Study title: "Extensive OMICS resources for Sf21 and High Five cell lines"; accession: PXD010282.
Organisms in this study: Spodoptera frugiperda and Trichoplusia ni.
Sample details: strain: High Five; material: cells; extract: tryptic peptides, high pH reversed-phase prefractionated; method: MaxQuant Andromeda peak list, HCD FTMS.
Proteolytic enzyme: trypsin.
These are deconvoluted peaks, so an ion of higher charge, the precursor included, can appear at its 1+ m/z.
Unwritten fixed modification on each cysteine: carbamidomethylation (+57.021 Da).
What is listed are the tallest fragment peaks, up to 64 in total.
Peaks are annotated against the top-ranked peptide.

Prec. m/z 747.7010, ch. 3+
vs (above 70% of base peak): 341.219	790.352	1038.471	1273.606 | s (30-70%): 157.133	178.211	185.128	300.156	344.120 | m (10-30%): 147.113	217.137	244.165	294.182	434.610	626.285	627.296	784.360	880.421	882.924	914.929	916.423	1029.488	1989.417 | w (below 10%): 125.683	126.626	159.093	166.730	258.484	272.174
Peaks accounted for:
- y1, 147.11
- y2, 244.17
- y3, 341.22
- y12, 1273.61
- y17++, 914.93
- b2, 185.13
- b3, 300.16
- a2, 157.13
Candidate peptides:
1. LADLAM(ox)SLHPMVDSSTSQPPK (0.85)
PTMs: oxidation on M6; Chemical formula: C95H157N25O33S2; Theoretical neutral mass: 2240.0817 Da; Intensity explained: 43%; Bonds covered: 7 of 20; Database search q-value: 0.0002